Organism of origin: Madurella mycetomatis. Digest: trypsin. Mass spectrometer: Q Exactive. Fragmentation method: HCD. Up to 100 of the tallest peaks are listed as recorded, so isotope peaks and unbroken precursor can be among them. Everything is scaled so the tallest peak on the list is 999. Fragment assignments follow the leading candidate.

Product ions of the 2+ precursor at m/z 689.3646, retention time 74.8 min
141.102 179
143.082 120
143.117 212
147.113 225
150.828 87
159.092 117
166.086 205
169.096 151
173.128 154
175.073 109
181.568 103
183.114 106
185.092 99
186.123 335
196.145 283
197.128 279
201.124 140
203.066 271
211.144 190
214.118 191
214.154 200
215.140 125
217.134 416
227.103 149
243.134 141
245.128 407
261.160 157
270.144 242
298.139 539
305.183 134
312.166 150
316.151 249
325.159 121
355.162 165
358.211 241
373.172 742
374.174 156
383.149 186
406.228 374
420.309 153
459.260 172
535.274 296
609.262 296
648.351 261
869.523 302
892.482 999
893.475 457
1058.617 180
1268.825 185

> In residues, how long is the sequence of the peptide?
It has 13 residues.

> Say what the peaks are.
y1+ +K 147.113 | y3+ +SA 305.183 | y4+ +T 406.228 | y5+ +E 535.274 | y6+ +L 648.351 | y8+ +PF 892.482 | b2+ +DS 203.066 | b3+ +L 316.151 | b4+ +G 373.172 | y2-NH3+ 201.124 | b3-H2O+ 298.139 | b4-H2O+ 355.162 | a2+ 175.073 | int IP 211.144 | int LE-CO 215.140 | int PF-CO 217.134 | int LE 243.134 | int PF 245.128 | int FL 261.160 | int IPF 358.211 | b4+ 13C 374.174

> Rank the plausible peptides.
DSLGIPFLETSAK, very strong, 99%

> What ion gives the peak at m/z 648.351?
The ion at m/z 648.351 is y6+, corresponding to the last 6 residues (LETSAK), charge 1+.

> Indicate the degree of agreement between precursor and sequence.
Error -3.0 ppm vs. calculated m/z 689.3666.

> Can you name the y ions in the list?
y1, y3, y4, y5, y6 and y8.

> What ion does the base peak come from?
The ion y8+ gives the peak at m/z 892.482; it corresponds to the last 8 residues (PFLETSAK), charge 1+.